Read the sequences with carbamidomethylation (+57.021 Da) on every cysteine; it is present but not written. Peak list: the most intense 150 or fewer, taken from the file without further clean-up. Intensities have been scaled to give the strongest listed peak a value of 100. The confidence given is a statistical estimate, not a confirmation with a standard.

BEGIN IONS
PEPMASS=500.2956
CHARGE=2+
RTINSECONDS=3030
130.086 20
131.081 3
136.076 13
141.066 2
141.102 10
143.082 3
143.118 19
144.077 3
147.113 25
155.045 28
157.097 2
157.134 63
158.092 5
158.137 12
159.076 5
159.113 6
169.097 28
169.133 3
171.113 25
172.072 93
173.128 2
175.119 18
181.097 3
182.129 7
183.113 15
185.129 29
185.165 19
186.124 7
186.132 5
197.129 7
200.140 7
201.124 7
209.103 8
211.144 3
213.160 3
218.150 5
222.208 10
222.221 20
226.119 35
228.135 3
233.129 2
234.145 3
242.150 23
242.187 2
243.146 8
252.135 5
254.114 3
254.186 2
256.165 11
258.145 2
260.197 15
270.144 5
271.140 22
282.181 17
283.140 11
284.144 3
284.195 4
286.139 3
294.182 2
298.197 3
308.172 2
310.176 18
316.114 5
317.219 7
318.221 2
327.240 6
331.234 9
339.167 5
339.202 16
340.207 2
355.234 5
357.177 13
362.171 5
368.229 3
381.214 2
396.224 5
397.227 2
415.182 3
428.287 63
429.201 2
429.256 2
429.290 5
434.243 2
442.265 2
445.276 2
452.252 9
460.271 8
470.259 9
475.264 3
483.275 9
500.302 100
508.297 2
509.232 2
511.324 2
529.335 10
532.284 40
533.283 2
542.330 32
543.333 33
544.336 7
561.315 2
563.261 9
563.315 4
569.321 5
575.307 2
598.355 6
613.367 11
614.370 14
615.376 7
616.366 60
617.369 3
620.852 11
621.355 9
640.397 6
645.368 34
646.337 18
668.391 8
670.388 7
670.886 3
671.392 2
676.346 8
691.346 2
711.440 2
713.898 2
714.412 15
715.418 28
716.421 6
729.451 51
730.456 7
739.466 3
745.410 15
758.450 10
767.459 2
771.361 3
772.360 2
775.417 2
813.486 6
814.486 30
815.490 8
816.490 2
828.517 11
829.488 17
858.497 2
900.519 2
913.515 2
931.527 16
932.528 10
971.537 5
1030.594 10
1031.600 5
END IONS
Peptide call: GNVISTPAIK
Estimated probability: 99%
Runners-up: n/a
Modifications: none | Theoretical neutral mass: 998.5760 Da | Protein's organism: Cajanus cajan | Observed mass: 998.577 Da
Annotated peaks:
- 130.09: y1-NH3
- 144.08: a2
- 147.11: y1
- 155.05: b2-NH3
- 172.07: b2
- 242.19: y2-H2O
- 243.15: a3
- 252.14: TPA-H2O internal
- 254.11: b3-NH3
- 256.17: y5-H2O++
- 260.20: y2
- 270.14: TPA internal
- 271.14: b3
- 282.18: PAI internal
- 286.14: STP internal
- 331.23: y3
- 357.18: STPA internal
- 428.29: y4
- 429.29: y4 M+1
- 511.32: y5-H2O
- 529.34: y5
- 598.36: y6-H2O
- 616.37: y6
- 617.37: y6 M+1
- 711.44: y7-H2O
- 729.45: y7
- 730.46: y7 M+1
- 828.52: y8
Probable second peptide in the scan: AIVTAPQGLK (2+, m/z 499.31): b2 185.13, b3 284.20, y3 317.22, y4 445.28, y5 542.33, y6 613.37, y7 714.41, y8 813.49

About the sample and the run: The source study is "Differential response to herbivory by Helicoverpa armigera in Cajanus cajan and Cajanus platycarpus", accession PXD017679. Source organism: Cajanus cajan. Sample conditions: material: leaf. Cleaved with trypsin. The peptides were measured on Q Exactive HF.